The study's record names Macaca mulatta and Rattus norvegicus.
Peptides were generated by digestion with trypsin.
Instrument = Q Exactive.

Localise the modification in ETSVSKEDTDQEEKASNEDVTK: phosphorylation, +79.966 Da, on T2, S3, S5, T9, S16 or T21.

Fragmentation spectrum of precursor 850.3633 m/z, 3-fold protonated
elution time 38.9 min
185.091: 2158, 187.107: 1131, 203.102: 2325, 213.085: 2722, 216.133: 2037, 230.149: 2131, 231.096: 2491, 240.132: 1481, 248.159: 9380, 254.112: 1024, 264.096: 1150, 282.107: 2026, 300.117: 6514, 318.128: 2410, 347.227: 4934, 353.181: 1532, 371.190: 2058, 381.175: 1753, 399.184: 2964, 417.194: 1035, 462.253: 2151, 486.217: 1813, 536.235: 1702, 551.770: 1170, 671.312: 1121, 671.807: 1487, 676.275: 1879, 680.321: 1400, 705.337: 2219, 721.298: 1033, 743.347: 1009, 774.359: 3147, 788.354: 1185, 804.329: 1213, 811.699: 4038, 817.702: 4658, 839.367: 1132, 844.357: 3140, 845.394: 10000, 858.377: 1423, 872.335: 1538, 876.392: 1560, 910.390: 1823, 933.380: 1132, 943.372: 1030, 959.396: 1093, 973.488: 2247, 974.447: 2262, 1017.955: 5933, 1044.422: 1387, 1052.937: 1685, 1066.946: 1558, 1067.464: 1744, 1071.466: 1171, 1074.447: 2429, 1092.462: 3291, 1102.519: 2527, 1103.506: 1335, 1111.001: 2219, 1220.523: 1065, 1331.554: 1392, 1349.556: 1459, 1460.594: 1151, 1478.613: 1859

ETSVSKEDTDQEEKAS(+79.97)NEDVTK, with S16 as the site. Looking at y2 at 248.159, y3 at 347.227 and y6 at 705.337, the match is with S16, not with T21. The evidence from y9++ at 536.235, b10 at 1092.462 and b13 at 1478.613 fits S16 and not T9. y9++ at 536.235, b10 at 1092.462 and b13 at 1478.613 can be explained by S16 but not by S5.

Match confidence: very strong, 99%
Fragment matches: y2 at 248.159; y3 at 347.227; y4 at 462.253; y6 at 705.337; y7 at 872.335; y8 at 943.372; y9 at 1071.466; y9++ at 536.235; y18++ at 1066.946; b2 at 231.096; b3 at 318.128; b4 at 417.194; b8 at 876.392; b10 at 1092.462; b11 at 1220.523; b12 at 1349.556; b13 at 1478.613; b15++ at 839.367; b18++ at 1044.422; y2-H2O at 230.149; y7-H3PO4 at 774.359; y8-H3PO4 at 845.394; y9-H3PO4 at 973.488; y10-H3PO4 at 1102.519; y10-H3PO4++ at 551.770; y12-H3PO4++ at 680.321; y14-H3PO4++ at 788.354; y16-H3PO4++ at 910.390; y17-H3PO4++ at 974.447; y18-H3PO4++ at 1017.955; y20-H3PO4++ at 1111.001; b2-H2O at 213.085; b3-H2O at 300.117; b4-H2O at 399.184; b5-H2O at 486.217; b7-H2O at 743.347; b8-H2O at 858.377; b10-H2O at 1074.447; b12-H2O at 1331.554; b13-H2O at 1460.594; b19-H3PO4++ at 1052.937; a2 at 203.102; p-H3PO4+++ at 817.702; p-H2O+++ at 844.357; int(SV) at 187.107; int(SK) at 216.133